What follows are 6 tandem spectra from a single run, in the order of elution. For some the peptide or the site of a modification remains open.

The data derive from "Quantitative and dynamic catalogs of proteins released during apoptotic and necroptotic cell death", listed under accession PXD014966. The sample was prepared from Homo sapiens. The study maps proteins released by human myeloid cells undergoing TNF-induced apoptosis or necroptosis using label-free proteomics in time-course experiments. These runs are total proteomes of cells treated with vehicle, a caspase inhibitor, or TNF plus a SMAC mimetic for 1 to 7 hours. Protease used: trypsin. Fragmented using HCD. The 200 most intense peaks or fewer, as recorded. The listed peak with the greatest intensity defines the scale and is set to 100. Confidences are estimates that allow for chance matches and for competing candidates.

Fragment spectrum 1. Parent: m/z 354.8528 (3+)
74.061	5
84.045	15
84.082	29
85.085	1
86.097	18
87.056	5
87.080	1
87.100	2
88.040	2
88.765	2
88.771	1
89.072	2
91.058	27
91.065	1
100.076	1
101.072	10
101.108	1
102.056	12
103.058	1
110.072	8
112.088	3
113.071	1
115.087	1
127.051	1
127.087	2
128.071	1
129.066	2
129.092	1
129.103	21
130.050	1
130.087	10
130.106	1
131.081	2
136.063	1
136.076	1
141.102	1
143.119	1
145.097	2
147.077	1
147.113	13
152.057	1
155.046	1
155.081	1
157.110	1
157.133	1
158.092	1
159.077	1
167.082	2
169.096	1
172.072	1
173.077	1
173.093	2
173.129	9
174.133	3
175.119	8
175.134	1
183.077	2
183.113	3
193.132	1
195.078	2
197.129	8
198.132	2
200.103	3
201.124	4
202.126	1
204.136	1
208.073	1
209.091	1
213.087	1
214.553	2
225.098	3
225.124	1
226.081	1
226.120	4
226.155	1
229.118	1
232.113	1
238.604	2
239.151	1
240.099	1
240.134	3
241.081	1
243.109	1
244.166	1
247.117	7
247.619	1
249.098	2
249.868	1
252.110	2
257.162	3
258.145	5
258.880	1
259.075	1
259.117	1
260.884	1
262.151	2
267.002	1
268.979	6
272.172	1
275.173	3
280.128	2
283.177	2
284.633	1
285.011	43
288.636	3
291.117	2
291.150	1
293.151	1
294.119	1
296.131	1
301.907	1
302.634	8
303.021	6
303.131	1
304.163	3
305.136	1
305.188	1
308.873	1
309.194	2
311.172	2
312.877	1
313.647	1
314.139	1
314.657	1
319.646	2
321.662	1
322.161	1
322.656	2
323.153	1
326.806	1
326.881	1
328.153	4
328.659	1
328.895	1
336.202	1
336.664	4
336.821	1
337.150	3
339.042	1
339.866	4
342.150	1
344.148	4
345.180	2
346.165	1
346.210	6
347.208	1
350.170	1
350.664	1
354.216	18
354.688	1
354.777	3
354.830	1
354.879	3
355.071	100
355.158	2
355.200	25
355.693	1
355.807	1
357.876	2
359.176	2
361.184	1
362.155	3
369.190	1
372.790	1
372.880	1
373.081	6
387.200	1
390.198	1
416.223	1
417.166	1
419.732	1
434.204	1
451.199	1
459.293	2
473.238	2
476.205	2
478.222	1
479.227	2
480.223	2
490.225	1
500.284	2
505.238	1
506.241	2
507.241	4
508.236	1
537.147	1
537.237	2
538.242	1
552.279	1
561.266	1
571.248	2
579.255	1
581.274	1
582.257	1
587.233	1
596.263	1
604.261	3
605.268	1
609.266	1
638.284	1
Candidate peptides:
#1 SHHNQLAQK 99%
Peaks accounted for: 74.061 y1^2, 84.045 Imm-Q-17, 84.082 Imm-K-17, 85.085 Imm-K-17 iso1, 86.097 Imm-L/I, 87.056 Imm-N, 87.100 Imm-L/I iso1, 101.072 Imm-Q, 101.108 Imm-K, 110.072 Imm-H, 129.103 y1-18, 130.087 y1-17, 130.106 y1-18 iso1, 147.113 y1, 225.098 b2, 238.604 b4^2, 257.162 y2-18, 258.145 y2-17, 275.173 y2, 294.119 b5-17^2, 302.634 b5^2, 344.148 b3-18, 346.210 y3, 350.170 b6-18^2, 350.664 b6-17^2, 359.176 b6^2, 362.155 b3, 419.732 y7^2, 459.293 y4, 476.205 b4, 587.233 b5-17, 604.261 b5, 605.268 b5 iso1

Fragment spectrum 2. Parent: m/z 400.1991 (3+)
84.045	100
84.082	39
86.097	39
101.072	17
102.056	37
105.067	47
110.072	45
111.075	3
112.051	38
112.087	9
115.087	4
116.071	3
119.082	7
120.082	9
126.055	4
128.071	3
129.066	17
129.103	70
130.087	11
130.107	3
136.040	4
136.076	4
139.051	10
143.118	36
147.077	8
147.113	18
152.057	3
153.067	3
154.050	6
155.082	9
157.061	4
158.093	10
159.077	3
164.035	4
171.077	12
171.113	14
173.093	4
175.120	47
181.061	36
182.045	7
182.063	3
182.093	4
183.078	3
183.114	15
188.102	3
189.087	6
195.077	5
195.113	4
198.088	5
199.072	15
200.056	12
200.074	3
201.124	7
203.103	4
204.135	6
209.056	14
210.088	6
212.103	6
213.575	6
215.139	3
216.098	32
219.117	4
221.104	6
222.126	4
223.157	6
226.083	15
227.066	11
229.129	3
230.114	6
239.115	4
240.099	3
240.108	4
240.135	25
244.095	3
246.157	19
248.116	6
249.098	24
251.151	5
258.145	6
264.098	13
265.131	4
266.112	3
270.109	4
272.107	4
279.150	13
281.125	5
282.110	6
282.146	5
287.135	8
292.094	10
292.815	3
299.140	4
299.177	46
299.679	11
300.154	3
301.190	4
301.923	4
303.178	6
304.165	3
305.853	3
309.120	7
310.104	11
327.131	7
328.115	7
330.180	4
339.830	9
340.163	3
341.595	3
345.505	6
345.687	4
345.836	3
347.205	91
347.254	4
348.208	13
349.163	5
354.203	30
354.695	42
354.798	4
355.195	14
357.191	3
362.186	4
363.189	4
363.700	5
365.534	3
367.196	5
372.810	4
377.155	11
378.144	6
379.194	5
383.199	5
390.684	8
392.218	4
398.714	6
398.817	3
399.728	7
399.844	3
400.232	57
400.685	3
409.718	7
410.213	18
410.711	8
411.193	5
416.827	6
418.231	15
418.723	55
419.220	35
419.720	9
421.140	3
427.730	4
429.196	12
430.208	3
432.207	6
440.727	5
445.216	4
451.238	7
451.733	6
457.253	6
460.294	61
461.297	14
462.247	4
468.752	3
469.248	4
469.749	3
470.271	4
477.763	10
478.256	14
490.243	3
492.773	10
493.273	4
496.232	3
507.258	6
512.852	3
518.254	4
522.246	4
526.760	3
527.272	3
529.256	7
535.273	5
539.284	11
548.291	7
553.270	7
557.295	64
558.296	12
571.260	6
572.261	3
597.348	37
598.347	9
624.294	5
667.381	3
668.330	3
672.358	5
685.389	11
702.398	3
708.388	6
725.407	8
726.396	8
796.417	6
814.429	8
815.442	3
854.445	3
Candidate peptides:
#1 ENTQQ[+0.9840]HITAR 60%
#2 ENTQ[+0.9840]QHITAR 35%
The doubt is over which residue is modified.
Peaks accounted for (best match): 84.045 Imm-E-18, 86.097 Imm-L/I, 101.072 Imm-Q, 102.056 a1, 110.072 Imm-H, 111.075 Imm-H iso1, 112.087 Imm-R-17, 158.093 y1-17, 175.120 y1, 216.098 a2, 226.083 b2-18, 227.066 b2-17, 229.129 y2-17, 244.095 b2, 246.157 y2, 299.177 y5^2, 299.679 y5^2 iso1, 327.131 b3-18, 328.115 b3-17, 330.180 y3-17, 347.205 y3, 348.208 y3 iso1, 354.695 y6-18^2, 355.195 y6-18^2 iso1, 363.700 y6^2, 418.723 y7-18^2, 419.220 y7-17^2, 419.720 y7-17^2 iso1, 427.730 y7^2, 460.294 y4, 461.297 y4 iso1, 469.248 y8-18^2, 469.749 y8-18^2 iso1, 478.256 y8^2, 526.760 y9-17^2, 535.273 y9^2, 597.348 y5, 598.347 y5 iso1, 708.388 y6-18, 726.396 y6, 854.445 y7

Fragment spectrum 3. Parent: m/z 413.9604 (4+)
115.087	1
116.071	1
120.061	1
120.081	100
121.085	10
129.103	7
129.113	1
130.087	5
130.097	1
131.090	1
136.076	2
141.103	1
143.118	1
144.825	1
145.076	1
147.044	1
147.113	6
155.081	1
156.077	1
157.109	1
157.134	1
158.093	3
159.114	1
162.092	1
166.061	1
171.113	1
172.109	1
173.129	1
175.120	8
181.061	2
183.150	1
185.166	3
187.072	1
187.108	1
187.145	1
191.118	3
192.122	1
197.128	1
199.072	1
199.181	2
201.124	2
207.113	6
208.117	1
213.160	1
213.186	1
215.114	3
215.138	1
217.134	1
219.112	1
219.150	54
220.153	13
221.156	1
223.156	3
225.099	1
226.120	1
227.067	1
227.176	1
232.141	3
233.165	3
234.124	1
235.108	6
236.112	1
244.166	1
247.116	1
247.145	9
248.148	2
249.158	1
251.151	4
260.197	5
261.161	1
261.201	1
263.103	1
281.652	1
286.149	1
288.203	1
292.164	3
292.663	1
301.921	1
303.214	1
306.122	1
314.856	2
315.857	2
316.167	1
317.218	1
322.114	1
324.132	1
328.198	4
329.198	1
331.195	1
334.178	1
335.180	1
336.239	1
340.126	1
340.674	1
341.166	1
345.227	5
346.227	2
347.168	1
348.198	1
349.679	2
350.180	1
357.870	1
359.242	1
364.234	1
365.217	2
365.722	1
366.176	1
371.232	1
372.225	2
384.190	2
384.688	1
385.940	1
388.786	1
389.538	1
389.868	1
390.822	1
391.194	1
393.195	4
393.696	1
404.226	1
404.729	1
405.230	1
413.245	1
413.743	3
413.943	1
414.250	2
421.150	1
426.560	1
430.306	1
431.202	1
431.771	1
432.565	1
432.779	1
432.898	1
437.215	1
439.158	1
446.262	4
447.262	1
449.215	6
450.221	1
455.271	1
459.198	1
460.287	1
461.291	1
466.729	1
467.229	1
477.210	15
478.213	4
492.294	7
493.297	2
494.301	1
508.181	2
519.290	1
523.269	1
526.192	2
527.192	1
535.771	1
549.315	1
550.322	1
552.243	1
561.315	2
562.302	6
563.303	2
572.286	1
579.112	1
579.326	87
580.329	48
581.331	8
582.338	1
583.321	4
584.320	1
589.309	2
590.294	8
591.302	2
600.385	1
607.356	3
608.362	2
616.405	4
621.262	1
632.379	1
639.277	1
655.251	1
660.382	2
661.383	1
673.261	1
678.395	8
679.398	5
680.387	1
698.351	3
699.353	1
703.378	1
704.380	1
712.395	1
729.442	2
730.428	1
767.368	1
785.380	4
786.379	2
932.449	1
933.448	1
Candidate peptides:
#1 EDLHILFSN[+0.9840]HGEIK 90%
Peaks accounted for: 120.081 Imm-F, 121.085 Imm-F iso1, 129.103 y1-18, 130.087 y1-17, 131.090 y1-17 iso1, 147.113 y1, 227.067 b2-18, 260.197 y2, 261.201 y2 iso1, 292.164 y5^2, 292.663 y5^2 iso1, 306.122 internal HGE-18, 322.114 internal SN[+0.9840]H-18, 324.132 internal HGE, 340.126 internal SN[+0.9840]H, 340.674 y6-18^2, 341.166 y6-17^2, 349.679 y6^2, 350.180 y6^2 iso1, 364.234 internal LHI, 366.176 internal DLH, 371.232 y3-18, 384.190 y7-18^2, 384.688 y7-18^2 iso1, 393.195 y7^2, 393.696 y7^2 iso1, 432.565 y11^3, 432.898 y11^3 iso1, 437.215 internal HGEI, 439.158 internal N[+0.9840]HGE, 446.262 y4, 447.262 y4 iso1, 466.729 y8^2, 467.229 y8^2 iso1, 477.210 b4-18, 478.213 b4-18 iso1, 523.269 y9^2, 583.321 y5, 584.320 y5 iso1, 590.294 b5-18, 591.302 b5-18 iso1, 698.351 y6, 699.353 y6 iso1, 703.378 b6-18, 704.380 b6-18 iso1, 767.368 y7-18, 785.380 y7, 786.379 y7 iso1, 932.449 y8, 933.448 y8 iso1

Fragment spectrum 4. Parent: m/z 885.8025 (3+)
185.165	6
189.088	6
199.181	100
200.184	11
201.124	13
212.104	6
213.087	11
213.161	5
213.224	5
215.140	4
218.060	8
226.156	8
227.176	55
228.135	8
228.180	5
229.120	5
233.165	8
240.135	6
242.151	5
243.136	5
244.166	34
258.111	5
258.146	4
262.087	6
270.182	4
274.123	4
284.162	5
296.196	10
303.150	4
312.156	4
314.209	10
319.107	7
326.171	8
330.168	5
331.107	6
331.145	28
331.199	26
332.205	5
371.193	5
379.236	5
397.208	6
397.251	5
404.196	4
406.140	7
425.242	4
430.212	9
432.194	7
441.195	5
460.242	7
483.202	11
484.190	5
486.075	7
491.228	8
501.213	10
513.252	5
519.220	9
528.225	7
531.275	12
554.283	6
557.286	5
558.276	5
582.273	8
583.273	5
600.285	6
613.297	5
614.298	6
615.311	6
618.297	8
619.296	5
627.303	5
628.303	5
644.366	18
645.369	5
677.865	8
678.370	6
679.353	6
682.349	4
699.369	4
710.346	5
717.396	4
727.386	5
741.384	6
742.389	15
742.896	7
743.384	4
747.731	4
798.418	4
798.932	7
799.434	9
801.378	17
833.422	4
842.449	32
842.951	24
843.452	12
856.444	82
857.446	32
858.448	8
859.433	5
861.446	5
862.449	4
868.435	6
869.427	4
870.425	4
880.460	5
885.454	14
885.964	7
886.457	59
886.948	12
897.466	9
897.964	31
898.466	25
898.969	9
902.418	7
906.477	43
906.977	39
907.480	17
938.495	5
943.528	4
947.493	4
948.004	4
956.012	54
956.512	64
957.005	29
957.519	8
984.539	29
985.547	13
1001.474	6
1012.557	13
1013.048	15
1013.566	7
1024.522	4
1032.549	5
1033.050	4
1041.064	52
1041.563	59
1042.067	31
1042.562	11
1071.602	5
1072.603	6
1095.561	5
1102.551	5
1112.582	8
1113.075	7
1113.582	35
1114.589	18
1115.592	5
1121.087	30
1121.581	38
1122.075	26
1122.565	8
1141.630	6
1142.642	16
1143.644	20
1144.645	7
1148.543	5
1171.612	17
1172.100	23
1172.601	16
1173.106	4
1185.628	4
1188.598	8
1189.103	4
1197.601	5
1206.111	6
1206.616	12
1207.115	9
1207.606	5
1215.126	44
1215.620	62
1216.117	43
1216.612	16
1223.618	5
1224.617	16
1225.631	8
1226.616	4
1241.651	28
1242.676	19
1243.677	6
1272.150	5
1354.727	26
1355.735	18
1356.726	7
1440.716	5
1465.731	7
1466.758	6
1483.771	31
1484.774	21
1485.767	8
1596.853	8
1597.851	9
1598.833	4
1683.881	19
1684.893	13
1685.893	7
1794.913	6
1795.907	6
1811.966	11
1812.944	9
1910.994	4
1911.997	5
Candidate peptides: no confident match

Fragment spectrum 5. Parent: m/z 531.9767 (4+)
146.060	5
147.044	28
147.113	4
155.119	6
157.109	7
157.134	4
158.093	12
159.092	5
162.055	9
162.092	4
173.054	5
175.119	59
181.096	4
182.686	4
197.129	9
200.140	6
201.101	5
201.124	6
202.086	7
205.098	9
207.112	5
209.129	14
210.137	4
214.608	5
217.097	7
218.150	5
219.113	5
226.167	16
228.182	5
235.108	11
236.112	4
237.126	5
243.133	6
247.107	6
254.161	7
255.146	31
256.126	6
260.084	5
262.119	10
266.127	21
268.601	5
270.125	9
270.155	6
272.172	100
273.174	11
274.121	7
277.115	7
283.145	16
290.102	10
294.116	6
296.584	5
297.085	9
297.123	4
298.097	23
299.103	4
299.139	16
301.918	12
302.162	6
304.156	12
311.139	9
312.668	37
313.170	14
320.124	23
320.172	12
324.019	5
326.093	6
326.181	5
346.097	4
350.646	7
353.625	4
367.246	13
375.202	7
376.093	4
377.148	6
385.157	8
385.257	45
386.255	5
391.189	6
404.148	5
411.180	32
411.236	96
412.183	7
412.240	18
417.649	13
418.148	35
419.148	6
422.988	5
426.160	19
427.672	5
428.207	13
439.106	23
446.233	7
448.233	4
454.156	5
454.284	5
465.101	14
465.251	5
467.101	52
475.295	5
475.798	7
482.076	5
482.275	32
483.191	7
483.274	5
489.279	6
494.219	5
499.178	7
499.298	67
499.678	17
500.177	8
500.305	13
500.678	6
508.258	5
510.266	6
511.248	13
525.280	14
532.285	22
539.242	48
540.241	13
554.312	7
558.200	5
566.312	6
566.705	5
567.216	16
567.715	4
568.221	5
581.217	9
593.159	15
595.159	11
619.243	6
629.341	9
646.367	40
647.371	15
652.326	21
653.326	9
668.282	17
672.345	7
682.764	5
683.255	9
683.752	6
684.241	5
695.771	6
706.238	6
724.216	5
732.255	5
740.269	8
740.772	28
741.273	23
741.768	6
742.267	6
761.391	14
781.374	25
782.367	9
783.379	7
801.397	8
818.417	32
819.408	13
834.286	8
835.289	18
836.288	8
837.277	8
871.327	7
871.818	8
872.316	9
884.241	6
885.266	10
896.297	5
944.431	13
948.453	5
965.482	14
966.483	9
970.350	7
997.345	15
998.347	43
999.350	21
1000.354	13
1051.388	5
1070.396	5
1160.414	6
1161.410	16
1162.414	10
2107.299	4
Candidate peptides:
#1 IC[+57.0215]HQIEYYFGDFNLPR + an iron(III) ion in place of three protons (+52.911 Da) (site open) 90%
Peaks accounted for: 157.109 y1-18, 158.093 y1-17, 175.119 y1, 254.161 y2-18, 255.146 y2-17, 270.125 b4^2, 272.172 y2, 273.174 y2 iso1, 274.121 b2, 320.124 internal FGD, 367.246 y3-18, 375.202 internal FNL, 377.148 internal DFN, 385.257 y3, 411.180 b3, 412.183 b3 iso1, 417.649 b6^2, 426.160 internal C[+57.0215]HQ, 482.275 y4-17, 483.191 internal YFGD, 483.274 y4-17 iso1, 499.178 b7^2, 499.298 y4, 500.305 y4 iso1, 511.248 a4, 539.242 b4, 540.241 b4 iso1, 629.341 y5-17, 646.367 y5, 647.371 y5 iso1, 652.326 b5, 653.326 b5 iso1, 682.764 b10^2, 740.269 b11^2, 761.391 y6, 801.397 y7-17, 818.417 y7, 834.286 b6, 948.453 y8-17, 965.482 y8, 966.483 y8 iso1, 997.345 b7, 1160.414 b8

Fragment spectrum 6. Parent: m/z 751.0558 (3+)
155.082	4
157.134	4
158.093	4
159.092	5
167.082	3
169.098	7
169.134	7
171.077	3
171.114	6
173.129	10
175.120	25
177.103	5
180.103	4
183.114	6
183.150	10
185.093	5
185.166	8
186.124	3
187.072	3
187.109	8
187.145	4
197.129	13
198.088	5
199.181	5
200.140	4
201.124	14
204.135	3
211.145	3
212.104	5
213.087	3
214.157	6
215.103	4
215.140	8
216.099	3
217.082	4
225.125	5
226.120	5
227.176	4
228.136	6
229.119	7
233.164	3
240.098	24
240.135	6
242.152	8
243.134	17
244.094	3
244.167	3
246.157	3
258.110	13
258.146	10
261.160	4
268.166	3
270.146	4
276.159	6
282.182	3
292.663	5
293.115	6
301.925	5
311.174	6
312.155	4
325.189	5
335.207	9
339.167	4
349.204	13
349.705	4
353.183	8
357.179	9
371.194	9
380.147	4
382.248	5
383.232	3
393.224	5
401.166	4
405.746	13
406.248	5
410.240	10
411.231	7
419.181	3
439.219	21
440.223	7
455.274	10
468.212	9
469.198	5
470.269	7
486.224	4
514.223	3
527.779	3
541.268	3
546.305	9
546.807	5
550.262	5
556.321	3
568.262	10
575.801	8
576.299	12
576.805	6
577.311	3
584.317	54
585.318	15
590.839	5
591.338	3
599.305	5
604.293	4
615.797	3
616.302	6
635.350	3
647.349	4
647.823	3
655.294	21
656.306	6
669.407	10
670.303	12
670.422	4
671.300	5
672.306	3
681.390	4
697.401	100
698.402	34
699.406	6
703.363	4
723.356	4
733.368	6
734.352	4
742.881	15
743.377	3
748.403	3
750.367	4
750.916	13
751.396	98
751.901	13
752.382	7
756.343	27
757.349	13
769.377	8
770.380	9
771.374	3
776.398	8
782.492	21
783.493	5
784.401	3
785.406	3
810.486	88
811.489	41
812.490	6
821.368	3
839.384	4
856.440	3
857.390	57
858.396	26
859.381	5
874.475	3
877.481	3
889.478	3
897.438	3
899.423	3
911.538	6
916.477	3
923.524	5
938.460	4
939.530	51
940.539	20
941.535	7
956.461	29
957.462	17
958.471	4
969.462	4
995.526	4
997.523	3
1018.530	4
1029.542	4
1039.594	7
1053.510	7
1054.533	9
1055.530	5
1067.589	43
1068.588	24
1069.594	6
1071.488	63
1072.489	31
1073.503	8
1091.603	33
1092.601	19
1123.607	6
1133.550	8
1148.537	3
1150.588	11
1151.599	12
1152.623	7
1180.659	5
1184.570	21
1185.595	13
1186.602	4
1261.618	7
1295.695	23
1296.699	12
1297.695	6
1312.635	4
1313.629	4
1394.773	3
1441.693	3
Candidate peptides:
#1 [+57.0215]-RIQEIIEQLDVTTSEYEK 60%
Peaks accounted for: 173.129 internal VT-28, 183.114 internal VT-18, 187.109 internal DV-28, 199.181 internal II-28, 201.124 internal VT, 214.157 internal IQ-28, 215.103 internal DV, 215.140 internal EI-28, 217.082 internal SE, 225.125 internal EI-18, 227.176 internal II, 229.119 internal LD, 240.098 internal QE-18, 242.152 internal IQ, 243.134 internal EI, 258.110 internal QE, 258.146 y2-18, 276.159 y2, 292.663 b4^2, 293.115 internal EY, 349.204 b5^2, 349.705 b5^2 iso1, 353.183 internal IQE-18, 357.179 internal QLD, 371.194 internal IQE, 380.147 internal SEY, 405.746 b6^2, 406.248 b6^2 iso1, 419.181 internal TTSE, 439.219 y3, 440.223 y3 iso1, 455.274 b3, 470.269 b7^2, 486.224 internal EQLD, 556.321 a4, 568.262 y4, 584.317 b4, 585.318 b4 iso1, 590.839 b9^2, 591.338 b9^2 iso1, 655.294 y5, 669.407 a5, 697.401 b5, 698.402 b5 iso1, 699.406 b5 iso2, 756.343 y6, 757.349 y6 iso1, 769.377 y13-17^2, 782.492 a6, 783.493 a6 iso1, 810.486 b6, 811.489 b6 iso1, 812.490 b6 iso2, 839.384 y7-18, 857.390 y7, 858.396 y7 iso1, 911.538 a7, 939.530 b7, 940.539 b7 iso1, 941.535 b7 iso2, 956.461 y8, 957.462 y8 iso1, 958.471 y8 iso2, 1039.594 a8, 1067.589 b8, 1068.588 b8 iso1, 1069.594 b8 iso2, 1071.488 y9, 1072.489 y9 iso1, 1184.570 y10, 1295.695 b10, 1296.699 b10 iso1, 1297.695 b10 iso2, 1312.635 y11, 1313.629 y11 iso1, 1394.773 b11